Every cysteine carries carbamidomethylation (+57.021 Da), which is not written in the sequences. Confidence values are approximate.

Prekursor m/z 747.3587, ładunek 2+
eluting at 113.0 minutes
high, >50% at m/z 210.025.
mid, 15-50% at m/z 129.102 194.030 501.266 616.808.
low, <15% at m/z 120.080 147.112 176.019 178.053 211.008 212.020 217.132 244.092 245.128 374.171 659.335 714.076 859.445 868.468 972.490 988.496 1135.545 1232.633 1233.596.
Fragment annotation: immonium F = 120.080; b3-H2O+ = 244.092; int(PFE) = 374.171; y5+ = 501.266; y12++ = 616.808; y7+ = 659.335; y9+ = 859.445; y10+ = 988.496; y11+ = 1135.545; y12+ = 1232.633
Rank 1: SSSPFELSSAPAEKG, fairly high
Theoretical neutral mass: 1492.7046 Da
Precursor mass error: -1.1 ppm
Intensity explained: 36%
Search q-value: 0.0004
Taxon: Pseudomonas putida

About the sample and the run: Source organism: Pseudomonas putida KT2440. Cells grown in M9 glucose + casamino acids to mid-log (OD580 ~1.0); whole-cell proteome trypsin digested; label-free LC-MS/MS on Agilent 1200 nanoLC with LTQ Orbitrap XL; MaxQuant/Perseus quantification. The sample: strain: PaW85 (KT2440 isogenic); material: whole cells; genotype: truA deletion; medium: M9 glucose + casamino acids; time: mid-log phase. Protease used: trypsin. Measured on LTQ Orbitrap XL.